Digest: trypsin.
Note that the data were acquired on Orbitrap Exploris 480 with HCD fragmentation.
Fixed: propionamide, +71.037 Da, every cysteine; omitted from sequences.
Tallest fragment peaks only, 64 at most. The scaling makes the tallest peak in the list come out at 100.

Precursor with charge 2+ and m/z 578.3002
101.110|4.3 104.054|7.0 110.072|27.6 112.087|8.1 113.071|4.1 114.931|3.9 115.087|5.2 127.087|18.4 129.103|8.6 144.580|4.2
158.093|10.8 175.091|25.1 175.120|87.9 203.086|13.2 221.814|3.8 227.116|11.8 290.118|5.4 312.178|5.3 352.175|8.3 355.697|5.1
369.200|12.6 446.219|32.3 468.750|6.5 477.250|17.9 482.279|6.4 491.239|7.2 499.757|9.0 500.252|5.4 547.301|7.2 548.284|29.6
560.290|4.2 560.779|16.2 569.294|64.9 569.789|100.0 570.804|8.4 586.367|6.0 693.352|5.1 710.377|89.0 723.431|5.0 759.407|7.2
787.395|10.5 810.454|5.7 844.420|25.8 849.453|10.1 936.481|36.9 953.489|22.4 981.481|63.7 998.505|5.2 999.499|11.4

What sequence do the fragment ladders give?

With m/z 578.3002 and charge 2+, the precursor has a neutral mass of 1154.586 Da.

y series (read from the C-terminus; start 19.018, water plus a proton):
y1 175.120: +156.102 = R
y2 312.178: +137.058 = H
y3 369.200: +57.022 = G
y4 482.279: +113.079 = L/I
y6 710.377: +228.098 = possibly D + L/I, or E + V, or M + P, or N + N (order not shown)
Beyond the last y ion, up to the whole peptide (MH+): 445.22 = a gap of unknown composition

We read the b series from the N-terminus, starting from a proton (1.007):
b2 203.086: +202.079 = possibly A + M, or D + S, or T + T (order not shown)
b3 290.118: +87.032 = S
b4 446.219: +156.101 = R
b ion 787.395: +341.176 = a gap of unknown composition
b ion 844.420: +57.025 = G
b ion 981.481: +137.061 = H
Last b -> MH+ - H2O (whole peptide): 156.10 = R

From these steps alone: [202.079]SR[228.098]LGHR. Leu and Ile weigh the same, so both are written L.

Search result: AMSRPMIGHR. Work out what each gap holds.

The gap of 202.079 is AM, calculated 202.078.
The gap of 228.098 is PM, calculated 228.093.
Peptide mass: 1154.580 Da (calculated).

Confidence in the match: 0.99
Peaks accounted for:
104.054	immonium M
110.072	immonium H
112.087	immonium R-17
158.093	y1-17
175.091	a2
175.120	y1
203.086	b2
290.118	b3
312.178	y2
352.175	y3-17
355.697	y6^2
369.200	y3
446.219	b4
468.750	y8-17^2
482.279	y4
491.239	b9^2
569.294	precursor-18^2
569.789	precursor-17^2
693.352	y6-17
710.377	y6
759.407	a7
787.395	b7
844.420	b8
849.453	y7-17
936.481	y8-17
953.489	a9
981.481	b9